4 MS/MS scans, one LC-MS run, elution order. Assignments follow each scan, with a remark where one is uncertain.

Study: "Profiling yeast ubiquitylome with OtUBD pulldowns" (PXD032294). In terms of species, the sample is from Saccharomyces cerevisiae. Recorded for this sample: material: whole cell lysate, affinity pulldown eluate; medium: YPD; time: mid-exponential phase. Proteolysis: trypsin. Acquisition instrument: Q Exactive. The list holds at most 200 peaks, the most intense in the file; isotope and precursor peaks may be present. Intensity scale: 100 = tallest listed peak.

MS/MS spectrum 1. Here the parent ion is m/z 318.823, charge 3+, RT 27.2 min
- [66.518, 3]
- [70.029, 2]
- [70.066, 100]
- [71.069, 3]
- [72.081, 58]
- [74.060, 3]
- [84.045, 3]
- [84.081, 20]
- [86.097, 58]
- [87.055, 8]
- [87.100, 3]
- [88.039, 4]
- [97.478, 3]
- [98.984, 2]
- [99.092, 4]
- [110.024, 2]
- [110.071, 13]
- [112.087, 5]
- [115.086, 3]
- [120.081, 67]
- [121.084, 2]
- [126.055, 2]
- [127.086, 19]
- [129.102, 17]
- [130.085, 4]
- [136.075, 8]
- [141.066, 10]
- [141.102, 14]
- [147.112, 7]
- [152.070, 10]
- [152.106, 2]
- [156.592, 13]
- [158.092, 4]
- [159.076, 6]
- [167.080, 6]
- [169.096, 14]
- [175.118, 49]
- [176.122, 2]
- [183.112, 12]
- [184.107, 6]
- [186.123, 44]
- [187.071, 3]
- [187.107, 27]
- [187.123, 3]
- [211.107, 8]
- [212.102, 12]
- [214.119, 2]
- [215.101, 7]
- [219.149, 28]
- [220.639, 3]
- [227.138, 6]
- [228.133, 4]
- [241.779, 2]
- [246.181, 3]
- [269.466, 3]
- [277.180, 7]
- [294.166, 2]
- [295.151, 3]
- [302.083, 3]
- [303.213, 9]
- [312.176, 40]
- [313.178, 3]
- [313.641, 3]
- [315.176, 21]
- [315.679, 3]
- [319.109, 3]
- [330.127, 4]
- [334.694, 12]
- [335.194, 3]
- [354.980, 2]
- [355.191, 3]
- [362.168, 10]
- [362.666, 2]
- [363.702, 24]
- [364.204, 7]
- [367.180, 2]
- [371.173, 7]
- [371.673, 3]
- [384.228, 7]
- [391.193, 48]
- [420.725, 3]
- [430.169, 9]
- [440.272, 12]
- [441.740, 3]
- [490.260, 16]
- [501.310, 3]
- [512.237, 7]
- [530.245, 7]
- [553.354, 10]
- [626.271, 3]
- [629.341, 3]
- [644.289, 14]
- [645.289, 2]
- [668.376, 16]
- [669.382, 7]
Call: NVPNW[Dioxidation]HR
Certainty: strong
Other contenders: none
Annotation:
- imm(P), 70.066
- imm(P) M+1, 71.069
- imm(V), 72.081
- a1, 87.055
- imm(H), 110.071
- imm(R-NH3), 112.087
- y2++, 156.592
- y1-NH3, 158.092
- y1, 175.118
- y1 M+1, 176.122
- a2, 186.123
- b2, 214.119
- y2-H2O, 294.166
- y2-NH3, 295.151
- y2, 312.176
- y2 M+1, 313.178
- y5++, 371.173
- y5++ M+1, 371.673
- int PNW[Dioxidation], 430.169
- y3-H2O, 512.237
- y3, 530.245
- y4, 644.289
- y4 M+1, 645.289

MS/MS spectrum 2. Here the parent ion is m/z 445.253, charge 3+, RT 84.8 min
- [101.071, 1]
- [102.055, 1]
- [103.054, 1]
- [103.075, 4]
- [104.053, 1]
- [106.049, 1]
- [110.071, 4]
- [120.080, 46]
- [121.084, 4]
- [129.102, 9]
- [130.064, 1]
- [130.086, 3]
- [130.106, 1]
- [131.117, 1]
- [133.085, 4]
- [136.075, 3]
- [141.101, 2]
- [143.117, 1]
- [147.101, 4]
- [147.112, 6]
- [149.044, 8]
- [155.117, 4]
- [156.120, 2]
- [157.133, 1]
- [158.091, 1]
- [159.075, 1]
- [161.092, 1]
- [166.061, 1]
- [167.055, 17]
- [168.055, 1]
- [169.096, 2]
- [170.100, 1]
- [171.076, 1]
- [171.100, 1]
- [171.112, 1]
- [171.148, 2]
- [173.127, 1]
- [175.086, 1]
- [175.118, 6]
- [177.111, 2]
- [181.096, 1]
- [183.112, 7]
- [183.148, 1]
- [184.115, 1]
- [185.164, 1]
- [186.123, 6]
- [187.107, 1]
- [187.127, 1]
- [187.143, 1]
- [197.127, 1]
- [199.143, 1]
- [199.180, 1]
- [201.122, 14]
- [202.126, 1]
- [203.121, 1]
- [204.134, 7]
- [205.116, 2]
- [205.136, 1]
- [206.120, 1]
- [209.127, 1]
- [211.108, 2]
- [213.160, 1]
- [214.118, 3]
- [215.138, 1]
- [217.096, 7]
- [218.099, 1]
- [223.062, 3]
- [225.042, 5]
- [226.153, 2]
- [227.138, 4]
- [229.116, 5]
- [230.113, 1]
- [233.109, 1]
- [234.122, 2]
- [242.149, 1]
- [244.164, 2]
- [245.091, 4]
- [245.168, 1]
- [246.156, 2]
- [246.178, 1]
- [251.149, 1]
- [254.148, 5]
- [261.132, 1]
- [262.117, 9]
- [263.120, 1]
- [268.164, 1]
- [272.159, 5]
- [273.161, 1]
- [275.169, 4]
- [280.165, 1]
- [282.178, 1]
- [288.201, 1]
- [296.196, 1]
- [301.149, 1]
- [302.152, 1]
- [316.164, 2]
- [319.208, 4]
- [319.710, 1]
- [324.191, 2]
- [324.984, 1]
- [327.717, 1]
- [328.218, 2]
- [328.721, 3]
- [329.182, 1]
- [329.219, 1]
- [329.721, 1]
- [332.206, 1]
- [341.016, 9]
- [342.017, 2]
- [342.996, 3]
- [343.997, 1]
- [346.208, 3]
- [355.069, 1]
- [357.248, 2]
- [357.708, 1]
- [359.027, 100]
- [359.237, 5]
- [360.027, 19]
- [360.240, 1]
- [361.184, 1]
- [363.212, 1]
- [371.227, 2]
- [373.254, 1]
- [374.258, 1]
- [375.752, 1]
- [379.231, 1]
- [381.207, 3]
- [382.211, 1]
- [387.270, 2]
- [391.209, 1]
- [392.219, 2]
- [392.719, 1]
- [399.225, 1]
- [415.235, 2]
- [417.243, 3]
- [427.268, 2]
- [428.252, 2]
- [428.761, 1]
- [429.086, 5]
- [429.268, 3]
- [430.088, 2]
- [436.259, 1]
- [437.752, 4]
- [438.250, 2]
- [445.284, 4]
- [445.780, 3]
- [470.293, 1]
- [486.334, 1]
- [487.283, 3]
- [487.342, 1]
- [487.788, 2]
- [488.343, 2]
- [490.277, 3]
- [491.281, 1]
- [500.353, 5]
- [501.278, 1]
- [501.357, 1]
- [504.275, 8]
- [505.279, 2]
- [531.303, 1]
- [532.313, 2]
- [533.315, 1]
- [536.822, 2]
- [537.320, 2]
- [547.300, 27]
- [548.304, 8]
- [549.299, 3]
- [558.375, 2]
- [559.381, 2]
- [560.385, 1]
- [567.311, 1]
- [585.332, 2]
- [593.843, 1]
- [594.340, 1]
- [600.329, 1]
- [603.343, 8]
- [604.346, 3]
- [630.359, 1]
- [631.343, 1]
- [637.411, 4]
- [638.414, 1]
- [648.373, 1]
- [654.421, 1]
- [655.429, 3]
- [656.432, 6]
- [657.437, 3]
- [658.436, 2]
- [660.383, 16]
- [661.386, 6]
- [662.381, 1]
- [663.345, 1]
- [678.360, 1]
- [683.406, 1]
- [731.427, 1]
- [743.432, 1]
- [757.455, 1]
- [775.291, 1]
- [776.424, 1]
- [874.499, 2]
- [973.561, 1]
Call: TVLNYIIGVVGW
Certainty: weak
Other contenders: none
Annotation:
- imm(Y), 136.075
- a2, 173.127
- b2-H2O, 183.112
- b2-H2O M+1, 184.115
- b2, 201.122
- b2 M+1, 202.126
- y2, 262.117
- y2 M+1, 263.120
- b3-H2O, 296.196
- y3, 361.184
- b4, 428.252
- y6, 630.359
- y7, 743.432
- b8, 874.499
- b9, 973.561

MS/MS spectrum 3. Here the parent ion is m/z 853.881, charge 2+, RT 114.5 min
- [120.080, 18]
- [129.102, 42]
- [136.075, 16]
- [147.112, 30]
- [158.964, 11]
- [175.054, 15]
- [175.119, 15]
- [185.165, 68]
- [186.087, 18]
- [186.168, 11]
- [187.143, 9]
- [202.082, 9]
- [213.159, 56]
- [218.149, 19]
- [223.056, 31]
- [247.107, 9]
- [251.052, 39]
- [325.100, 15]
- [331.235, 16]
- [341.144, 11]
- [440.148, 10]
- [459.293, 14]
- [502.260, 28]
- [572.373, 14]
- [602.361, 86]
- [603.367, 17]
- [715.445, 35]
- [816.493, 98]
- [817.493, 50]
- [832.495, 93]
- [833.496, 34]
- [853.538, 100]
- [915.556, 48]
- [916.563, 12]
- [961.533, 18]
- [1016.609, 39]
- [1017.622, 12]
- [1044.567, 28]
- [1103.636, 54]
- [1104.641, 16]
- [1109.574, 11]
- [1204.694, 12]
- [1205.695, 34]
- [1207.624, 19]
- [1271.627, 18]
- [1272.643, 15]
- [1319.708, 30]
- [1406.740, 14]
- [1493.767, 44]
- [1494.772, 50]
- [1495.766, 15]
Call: TC[Methylthio]GQYM[Oxidation]EPYLQLAK
Certainty: very strong
Other contenders: none
Annotation:
- y1-H2O, 129.102
- imm(Y), 136.075
- y1, 147.112
- y2, 218.149
- a2, 223.056
- b2, 251.052
- y3, 331.235
- int YM[Oxidation]E, 440.148
- y4, 459.293
- y5, 572.373
- y7, 832.495
- y7 M+1, 833.496
- y8, 961.533
- y9-CH4SO, 1044.567
- y10, 1271.627

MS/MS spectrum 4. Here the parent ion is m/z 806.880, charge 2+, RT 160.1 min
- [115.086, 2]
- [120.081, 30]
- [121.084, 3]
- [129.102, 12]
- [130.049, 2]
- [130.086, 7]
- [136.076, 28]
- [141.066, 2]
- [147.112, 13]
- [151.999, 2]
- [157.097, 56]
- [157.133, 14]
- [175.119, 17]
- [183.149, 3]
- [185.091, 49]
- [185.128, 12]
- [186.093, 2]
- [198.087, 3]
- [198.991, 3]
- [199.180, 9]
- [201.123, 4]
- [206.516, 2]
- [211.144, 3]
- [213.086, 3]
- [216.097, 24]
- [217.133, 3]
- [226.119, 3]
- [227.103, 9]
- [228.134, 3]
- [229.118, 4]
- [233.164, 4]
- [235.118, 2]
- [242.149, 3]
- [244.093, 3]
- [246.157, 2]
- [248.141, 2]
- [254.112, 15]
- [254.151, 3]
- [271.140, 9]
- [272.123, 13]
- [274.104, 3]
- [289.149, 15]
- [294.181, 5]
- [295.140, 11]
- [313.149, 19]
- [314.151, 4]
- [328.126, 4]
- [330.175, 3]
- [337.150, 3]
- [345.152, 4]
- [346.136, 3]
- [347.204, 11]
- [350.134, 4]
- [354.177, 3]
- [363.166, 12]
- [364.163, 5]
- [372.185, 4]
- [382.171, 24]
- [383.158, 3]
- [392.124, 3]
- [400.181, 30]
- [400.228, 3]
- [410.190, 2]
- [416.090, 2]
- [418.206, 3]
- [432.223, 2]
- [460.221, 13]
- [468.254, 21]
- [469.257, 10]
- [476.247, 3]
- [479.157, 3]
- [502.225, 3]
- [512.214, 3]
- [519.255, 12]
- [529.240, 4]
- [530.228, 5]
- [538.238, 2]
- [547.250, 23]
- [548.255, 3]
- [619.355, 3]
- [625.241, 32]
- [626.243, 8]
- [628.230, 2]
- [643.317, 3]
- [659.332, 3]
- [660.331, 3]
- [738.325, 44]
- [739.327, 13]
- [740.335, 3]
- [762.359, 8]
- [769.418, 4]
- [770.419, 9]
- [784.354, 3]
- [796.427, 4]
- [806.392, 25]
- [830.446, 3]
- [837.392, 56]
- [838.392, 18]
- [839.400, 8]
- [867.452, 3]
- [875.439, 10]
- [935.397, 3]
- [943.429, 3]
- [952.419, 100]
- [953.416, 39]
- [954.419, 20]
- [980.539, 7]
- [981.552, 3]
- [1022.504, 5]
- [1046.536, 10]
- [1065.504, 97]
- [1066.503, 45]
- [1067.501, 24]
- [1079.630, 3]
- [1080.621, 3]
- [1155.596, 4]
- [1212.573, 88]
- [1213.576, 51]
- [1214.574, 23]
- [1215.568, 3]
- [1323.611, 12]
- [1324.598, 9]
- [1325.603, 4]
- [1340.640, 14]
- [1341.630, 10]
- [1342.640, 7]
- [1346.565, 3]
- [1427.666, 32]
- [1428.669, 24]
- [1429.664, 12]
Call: SPSQFIDVLC[Methylthio]ETAR at M+1
Certainty: very strong
Other contenders: none
Annotation:
- imm(F), 120.081
- imm(F) M+1, 121.084
- a2, 157.097
- y1, 175.119
- b2, 185.091
- b2 M+1, 186.093
- int SQ-H2O, 198.087
- int ID-CO, 201.123
- int SQ, 216.097
- int ID, 229.118
- y2, 246.157
- b3-H2O, 254.112
- b3, 272.123
- int PSQ-H2O, 295.140
- int PSQ, 313.149
- int PSQ M+1, 314.151
- y3-NH3, 330.175
- int SQF-H2O, 345.152
- y3, 347.204
- int SQF, 363.166
- a4, 372.185
- b4-H2O, 382.171
- b4-NH3, 383.158
- b4, 400.181
- y7-H2O++, 410.190
- int PSQF, 460.221
- y4, 476.247
- a5, 519.255
- b5-H2O, 529.240
- b5-NH3, 530.228
- b5, 547.250
- b5 M+1, 548.255
- y5, 625.241
- y5 M+1, 626.243
- b6, 660.331
- y6, 738.325
- y6 M+1, 739.327
- y6 M+2, 740.335
- y7, 837.392
- y7 M+1, 838.392
- y7 M+2, 839.400
- y8-NH3, 935.397
- y8, 952.419
- y8 M+1, 953.416
- y8 M+2, 954.419
- y9, 1065.504
- y9 M+1, 1066.503
- y9 M+2, 1067.501
- y10, 1212.573
- y10 M+1, 1213.576
- y10 M+2, 1214.574
- y10 M+3, 1215.568
- y11-NH3, 1323.611
- y11, 1340.640
- y12, 1427.666
- y12 M+1, 1428.669
- y12 M+2, 1429.664